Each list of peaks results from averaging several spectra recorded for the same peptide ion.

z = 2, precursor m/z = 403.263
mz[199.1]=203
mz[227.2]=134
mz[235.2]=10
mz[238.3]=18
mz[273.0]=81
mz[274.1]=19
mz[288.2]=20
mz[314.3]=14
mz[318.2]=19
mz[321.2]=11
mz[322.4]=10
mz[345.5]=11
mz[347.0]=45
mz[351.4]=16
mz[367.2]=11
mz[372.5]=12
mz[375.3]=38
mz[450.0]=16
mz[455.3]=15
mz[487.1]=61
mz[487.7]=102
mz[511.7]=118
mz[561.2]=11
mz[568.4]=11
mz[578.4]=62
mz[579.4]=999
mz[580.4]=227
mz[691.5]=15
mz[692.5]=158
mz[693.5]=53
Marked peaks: 199.1 a2, 227.2 b2, 347.0 y6^2+, 375.3 y3-H2O, 579.4 y5, 580.4 y5 iso1, 692.5 y6, 693.5 y6 iso1
Best match: LLSVVFK (85%) or something else (15%)
Mods: none; Molecular formula: C40H68N8O9; Share of listed intensity explained: 74%; Bonds covered: 2 of 6; Protein: GTPase-activating protein gyp10 (gyp10, O94661); Species: Schizosaccharomyces pombe; Order not fixed by the main ion series: S3-K7

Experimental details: organism=Schizosaccharomyces pombe. The peptide ions were fragmented by CID. Low-resolution MS/MS; allow 0.5 m/z on fragment masses.